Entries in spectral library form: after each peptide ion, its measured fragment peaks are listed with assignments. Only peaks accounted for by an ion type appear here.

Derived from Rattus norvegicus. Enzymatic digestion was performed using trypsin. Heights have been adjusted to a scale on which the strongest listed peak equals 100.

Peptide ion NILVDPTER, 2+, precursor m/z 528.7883
102.055 5 immonium E
112.087 8 immonium R-NH3
157.108 6 y(1)-H2O
158.092 5 y(1)-NH3
175.119 27 y(1)
185.092 5 int DP-CO
200.139 98 a(2)
213.087 5 int DP
228.134 26 b(2)
341.219 8 b(3)
485.234 9 y(4)-NH3
502.262 100 y(4)
617.286 8 y(5)
716.357 9 y(6)
829.441 25 y(7)
Reliability: 99%